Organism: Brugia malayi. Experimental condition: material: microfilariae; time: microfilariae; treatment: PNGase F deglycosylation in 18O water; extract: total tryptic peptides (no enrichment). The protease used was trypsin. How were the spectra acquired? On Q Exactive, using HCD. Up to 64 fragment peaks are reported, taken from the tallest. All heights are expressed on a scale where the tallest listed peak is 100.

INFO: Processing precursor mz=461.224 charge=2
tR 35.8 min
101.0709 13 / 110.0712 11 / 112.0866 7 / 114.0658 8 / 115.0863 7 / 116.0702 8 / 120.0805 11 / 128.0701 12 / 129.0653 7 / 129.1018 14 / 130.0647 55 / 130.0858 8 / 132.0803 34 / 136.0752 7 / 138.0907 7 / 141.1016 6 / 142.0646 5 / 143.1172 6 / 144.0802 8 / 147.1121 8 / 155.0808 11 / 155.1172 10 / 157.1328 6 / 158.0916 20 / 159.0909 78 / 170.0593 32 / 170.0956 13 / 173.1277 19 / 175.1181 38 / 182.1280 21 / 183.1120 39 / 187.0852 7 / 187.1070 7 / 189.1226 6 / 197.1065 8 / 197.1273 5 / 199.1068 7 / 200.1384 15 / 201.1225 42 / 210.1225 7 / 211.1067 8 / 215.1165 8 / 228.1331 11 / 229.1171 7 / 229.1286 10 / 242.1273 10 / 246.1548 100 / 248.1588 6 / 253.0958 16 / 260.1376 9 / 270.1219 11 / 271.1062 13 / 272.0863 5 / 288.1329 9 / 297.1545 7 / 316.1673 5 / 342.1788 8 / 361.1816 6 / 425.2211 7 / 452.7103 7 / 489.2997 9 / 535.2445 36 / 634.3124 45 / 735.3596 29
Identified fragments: 175.1181 -> y1 +R | 246.1548 -> y2 +A | 361.1816 -> y3 +D | 535.2445 -> y5 +SS | 634.3124 -> y6 +V | 735.3596 -> y7 +T | 288.1329 -> b2 +WT | 158.0916 -> y1-NH3 | 229.1286 -> y2-NH3 | 270.1219 -> b2-H2O | 260.1376 -> a2 | 452.7103 -> precursor-NH3++ | 112.0866 -> immonium R-NH3 | 159.0909 -> immonium W
Sequence: WTVSSDAR
ID confidence: almost certain, 99%
Next best: none found
Modifications: none
Chemical formula: C39H60N12O14
Monoisotopic mass: 920.4352 Da
Explained intensity: 40%
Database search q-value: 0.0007
Source protein: Choline O-acetyltransferase (bma-cha-1, A0A0H5SEW5)